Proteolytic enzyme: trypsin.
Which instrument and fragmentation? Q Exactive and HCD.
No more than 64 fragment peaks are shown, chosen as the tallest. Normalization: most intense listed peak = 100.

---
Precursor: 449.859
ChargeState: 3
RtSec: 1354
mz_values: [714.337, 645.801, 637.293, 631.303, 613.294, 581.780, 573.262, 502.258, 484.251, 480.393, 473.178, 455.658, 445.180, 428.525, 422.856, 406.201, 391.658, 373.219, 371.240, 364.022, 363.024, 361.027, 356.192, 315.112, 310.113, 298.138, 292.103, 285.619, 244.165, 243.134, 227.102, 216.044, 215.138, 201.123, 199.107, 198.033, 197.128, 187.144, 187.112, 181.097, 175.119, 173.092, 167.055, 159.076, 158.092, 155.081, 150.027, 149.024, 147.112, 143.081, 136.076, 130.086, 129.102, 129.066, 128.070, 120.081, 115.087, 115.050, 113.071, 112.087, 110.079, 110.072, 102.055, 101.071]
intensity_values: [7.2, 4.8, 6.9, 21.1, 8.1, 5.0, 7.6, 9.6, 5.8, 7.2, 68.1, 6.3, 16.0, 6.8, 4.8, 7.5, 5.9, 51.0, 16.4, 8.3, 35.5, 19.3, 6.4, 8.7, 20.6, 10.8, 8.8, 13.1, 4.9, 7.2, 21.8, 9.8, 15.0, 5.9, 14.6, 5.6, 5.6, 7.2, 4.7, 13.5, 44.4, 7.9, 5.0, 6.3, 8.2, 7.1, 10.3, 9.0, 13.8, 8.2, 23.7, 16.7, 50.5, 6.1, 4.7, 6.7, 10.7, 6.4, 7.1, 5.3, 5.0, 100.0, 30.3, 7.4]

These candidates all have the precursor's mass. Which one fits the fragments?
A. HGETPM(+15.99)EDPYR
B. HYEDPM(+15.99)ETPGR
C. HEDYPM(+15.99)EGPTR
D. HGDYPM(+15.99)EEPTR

Pick D, HGDYPM(+15.99)EEPTR. Series b and y, matched ions: 1 for A, 1 for B, 3 for C and 8 for D.

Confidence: almost certain, 99%
Fragment assignments:
ion	m/z
y1	175.12
y3	373.22
y3++	187.11
y4	502.26
y5	631.30
b3	310.11
b4	473.18
b5++	285.62
y1-NH3	158.09
y3-NH3	356.19
y4-H2O	484.25
y5-H2O	613.29
y6-CH4SO	714.34
b3-H2O	292.10
a4	445.18
p-CH4SO+++	428.53
internal PT-H2O	181.10
internal PT	199.11
internal EP	227.10
Imm-E	102.06
Imm-H	110.07
Imm-R-NH3	112.09
Imm-Y	136.08